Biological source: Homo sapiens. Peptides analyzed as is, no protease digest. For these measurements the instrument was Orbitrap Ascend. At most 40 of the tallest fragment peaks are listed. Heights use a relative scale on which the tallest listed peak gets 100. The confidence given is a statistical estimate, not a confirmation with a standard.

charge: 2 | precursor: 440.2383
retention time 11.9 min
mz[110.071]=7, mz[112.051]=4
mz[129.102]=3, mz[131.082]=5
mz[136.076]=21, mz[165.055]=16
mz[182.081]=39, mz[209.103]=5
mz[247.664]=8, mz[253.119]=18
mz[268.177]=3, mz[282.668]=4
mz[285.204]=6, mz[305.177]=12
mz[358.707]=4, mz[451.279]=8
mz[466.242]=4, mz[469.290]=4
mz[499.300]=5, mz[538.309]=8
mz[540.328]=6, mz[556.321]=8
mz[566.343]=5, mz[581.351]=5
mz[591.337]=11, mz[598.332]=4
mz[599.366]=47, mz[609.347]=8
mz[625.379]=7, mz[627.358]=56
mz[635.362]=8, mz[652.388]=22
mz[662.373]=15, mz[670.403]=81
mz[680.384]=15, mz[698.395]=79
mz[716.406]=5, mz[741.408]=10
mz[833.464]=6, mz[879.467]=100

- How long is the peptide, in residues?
  8 amino acid residues.

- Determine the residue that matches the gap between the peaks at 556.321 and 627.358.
  The match is alanine (A): gap 71.037, residue mass 71.037.

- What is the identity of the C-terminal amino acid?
  Y, tyrosine.

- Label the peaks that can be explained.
  parent (879.467) | a7 (670.403) | b7 (698.395) | b6 (627.358) | a6 (599.366) | y1 (182.081) | imm(Y) (136.076) | y2 (253.119) | b7-18 (680.384) | b6-18^2+ (305.177) | b6-18 (609.347) | b5 (556.321) | b4-18 (451.279) | b5-18 (538.309) | b2 (285.204) | b4 (469.290) | b2-17 (268.177)

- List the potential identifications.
  RKPSSAAY
Match confidence: high, 99%

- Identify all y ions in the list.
  y1 and y2.

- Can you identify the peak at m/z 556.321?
  m/z 556.321 is assigned as b5, that is, the first 5 residues (RKPSS), charge 1+.